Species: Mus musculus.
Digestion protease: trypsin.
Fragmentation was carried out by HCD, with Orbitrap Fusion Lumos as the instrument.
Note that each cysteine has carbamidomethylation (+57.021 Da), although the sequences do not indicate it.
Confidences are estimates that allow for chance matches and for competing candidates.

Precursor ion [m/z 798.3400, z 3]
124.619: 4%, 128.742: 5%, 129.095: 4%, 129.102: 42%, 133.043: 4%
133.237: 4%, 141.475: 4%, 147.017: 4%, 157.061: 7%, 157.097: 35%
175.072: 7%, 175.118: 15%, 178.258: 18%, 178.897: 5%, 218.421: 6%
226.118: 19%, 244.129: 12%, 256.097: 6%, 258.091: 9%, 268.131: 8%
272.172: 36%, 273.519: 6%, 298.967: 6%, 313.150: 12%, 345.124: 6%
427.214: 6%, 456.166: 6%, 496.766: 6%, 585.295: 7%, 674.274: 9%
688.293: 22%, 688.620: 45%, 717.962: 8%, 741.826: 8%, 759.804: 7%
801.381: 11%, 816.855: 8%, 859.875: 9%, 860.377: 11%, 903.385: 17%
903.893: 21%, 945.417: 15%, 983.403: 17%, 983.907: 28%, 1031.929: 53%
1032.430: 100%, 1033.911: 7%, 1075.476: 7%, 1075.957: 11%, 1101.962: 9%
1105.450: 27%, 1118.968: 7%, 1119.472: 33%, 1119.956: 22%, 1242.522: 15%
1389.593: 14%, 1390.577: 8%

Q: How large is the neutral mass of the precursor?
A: By the relation M = (m/z − 1.00728) × 3, M is 2391.998 Da.

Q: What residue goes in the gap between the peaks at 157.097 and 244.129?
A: The match is serine (S): gap 87.032, residue mass 87.032.

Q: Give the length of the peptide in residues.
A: 21 residues in total.

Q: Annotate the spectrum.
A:
- 175.118: y1
- 585.295: y4
- 801.381: y6
- 945.417: y8
- 1105.450: y9
- 1242.522: y10
- 1389.593: y11
- 759.804: y12^2+
- 859.875: y14^2+
- 903.385: y15^2+
- 983.403: y16^2+
- 1031.929: y17^2+
- 1118.968: y19^2+
- 157.097: b2
- 244.129: b3
- 226.118: b3-H2O
- 313.150: b4-H2O
- 1032.430: b19-H2O^2+
- 129.102: a2
- 157.061: int SS-H2O
- 175.072: int SS
- 258.091: int PC
- 345.124: int SPC
- 133.043: imm. C(cam)
- 860.377: y14^2+ M+1
- 903.893: y15^2+ M+1
- 983.907: y16^2+ M+1

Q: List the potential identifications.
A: GVSSPCSSLEFHCGSSECIHR 99%

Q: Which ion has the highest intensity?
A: At m/z 1032.430: b19-H2O^2+, corresponding to the first 19 residues (GVSSPCSSLEFHCGSSECI), charge 2+ after loss of water.